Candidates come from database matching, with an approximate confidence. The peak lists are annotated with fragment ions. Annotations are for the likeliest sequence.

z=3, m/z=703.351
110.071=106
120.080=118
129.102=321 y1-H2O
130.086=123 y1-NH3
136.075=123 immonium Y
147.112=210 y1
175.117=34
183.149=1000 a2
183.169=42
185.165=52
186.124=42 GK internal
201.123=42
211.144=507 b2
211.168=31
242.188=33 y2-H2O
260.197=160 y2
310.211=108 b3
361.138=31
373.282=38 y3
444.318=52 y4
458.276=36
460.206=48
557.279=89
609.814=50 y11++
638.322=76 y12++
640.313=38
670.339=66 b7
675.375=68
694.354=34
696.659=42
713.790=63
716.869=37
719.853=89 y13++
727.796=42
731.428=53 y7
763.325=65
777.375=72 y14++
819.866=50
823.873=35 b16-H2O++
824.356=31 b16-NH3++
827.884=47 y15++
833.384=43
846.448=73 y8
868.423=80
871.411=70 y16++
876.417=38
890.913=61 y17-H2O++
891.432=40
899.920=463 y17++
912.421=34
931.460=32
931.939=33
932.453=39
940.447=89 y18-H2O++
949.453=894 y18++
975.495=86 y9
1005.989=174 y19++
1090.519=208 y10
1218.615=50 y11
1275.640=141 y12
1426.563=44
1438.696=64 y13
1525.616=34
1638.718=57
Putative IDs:
1. PIVGSTDYGKDEDSAEALLK: 99%
PTMs: none
Elemental formula: C91H146N22O35
Calculated monoisotopic mass: 2107.0321 Da
Share of listed intensity explained: 78%
Bonds covered: 17 of 19
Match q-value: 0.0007
Precursor neutral mass: 2107.031 Da

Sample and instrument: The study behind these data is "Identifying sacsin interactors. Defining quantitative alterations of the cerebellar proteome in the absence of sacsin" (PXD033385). Organisms in this study: Homo sapiens and Mus musculus. Sample details: strain: C57BL/6; material: cerebellum; genotype: Sacs knockout; extract: whole tissue lysate (8 M urea); method: Orbitrap Exploris 480. Digestion protease: trypsin. Fragmented by HCD.